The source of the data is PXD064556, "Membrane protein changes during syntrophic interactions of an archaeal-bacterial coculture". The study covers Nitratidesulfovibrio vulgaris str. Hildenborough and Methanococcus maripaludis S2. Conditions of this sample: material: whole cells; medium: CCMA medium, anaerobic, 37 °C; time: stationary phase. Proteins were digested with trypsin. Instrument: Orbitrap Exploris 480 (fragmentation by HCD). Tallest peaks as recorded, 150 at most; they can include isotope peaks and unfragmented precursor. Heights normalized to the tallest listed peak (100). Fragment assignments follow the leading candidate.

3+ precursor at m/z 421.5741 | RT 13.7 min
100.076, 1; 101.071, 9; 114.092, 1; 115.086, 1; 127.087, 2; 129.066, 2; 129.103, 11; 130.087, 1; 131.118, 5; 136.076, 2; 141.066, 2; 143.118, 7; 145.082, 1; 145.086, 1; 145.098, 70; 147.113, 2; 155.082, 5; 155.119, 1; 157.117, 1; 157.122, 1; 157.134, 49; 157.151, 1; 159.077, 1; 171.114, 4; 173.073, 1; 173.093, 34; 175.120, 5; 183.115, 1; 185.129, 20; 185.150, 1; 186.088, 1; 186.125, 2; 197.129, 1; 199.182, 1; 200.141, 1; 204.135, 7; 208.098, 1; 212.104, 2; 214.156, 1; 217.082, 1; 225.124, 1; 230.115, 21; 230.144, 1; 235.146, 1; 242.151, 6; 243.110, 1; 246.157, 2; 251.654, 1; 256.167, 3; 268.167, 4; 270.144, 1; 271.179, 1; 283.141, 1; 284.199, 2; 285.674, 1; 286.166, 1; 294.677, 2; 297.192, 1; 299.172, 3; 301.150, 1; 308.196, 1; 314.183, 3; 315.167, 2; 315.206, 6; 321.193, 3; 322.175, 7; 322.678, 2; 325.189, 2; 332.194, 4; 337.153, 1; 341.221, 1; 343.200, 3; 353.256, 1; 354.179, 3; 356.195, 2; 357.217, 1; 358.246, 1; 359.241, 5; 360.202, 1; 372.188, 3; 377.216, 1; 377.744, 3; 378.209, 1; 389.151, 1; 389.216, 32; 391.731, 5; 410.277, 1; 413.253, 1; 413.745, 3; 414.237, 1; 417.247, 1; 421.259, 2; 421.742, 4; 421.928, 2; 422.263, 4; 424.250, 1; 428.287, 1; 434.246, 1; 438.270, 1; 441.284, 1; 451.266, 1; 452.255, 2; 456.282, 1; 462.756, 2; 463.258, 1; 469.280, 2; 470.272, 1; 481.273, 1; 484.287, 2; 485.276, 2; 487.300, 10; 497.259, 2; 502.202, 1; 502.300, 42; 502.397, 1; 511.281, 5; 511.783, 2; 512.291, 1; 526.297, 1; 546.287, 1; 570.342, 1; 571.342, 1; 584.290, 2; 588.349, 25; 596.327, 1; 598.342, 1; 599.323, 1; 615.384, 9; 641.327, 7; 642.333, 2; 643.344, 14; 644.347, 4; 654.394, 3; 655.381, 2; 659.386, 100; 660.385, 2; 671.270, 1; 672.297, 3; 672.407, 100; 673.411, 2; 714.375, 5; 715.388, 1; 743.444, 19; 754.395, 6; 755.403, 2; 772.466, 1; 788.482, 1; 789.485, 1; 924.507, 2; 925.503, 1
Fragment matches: y(1) at 175.120; y(2)++ at 145.086; y(3) at 360.202; y(4) at 497.259; y(5) at 584.290; y(7) at 754.395; y(8)++ at 434.246; y(9) at 924.507; y(9)++ at 462.756; y(10)++ at 511.281; b(2) at 242.151; b(9)++ at 452.255; b(2)-NH3 at 225.124; b(3)-H2O at 321.193; b(3)-NH3 at 322.175; b(4)-H2O at 378.209; a(2) at 214.156; immonium Q at 101.071; y(9)++ iso1 at 463.258; y(10)++ iso1 at 511.783; y(7) iso1 at 755.403; y(9) iso1 at 925.503
Sequence: LQPGIIGSHANR - 90%
Modifications: none | Molecular formula: C54H91N19O16 | Matched intensity: 7% | Cleavages seen: 9 of 11 | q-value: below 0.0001 | Protein's organism: Nitratidesulfovibrio vulgaris | Residues whose order the peaks leave open: L1-Q2, I6-G7
Likely interfering peptide: AIATQLAR (2+), giving b(2) at 185.129; y(2) at 246.157; b(3) at 256.167; b(4) at 357.217; y(3) at 359.241; b(5) at 485.276; y(4) at 487.300; y(5) at 588.349; y(6) at 659.386; y(7) at 772.466